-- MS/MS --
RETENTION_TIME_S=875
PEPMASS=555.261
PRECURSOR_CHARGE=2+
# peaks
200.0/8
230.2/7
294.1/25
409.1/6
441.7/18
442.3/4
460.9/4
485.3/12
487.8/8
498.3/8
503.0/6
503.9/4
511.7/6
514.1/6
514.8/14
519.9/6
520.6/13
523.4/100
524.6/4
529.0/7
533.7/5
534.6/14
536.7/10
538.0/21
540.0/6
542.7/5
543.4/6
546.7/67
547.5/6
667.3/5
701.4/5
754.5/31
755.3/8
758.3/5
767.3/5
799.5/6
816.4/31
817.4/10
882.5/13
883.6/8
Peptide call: NLKSEEDM[Oxidation]K - 0.99
Monoisotopic mass: 1108.5070 Da; Intensity explained: 49%; Bonds covered: 7 of 8; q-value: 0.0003; Observed mass: 1108.507 Da; Residues whose order the peaks leave open: M8-K9
Marked peaks: p-18(2+) (546.7) | b7 (816.4) | y6 (754.5) | y2 (294.1) | y4 (538.0) | y7(2+) (441.7) | y7 (882.5) | b7 isotope (817.4) | y7 isotope (883.6) | y6 isotope (755.3) | a2 (200.0) | y8(2+) (498.3) | y3 (409.1) | b6 (701.4) | y5 (667.3)

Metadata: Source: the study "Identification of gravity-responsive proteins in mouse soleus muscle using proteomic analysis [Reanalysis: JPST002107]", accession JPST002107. Sample species: Mus musculus. Protein cleavage by trypsin. How were the spectra acquired? On LTQ Orbitrap Elite, using CID. Fragment m/z values are accurate only to about 0.5.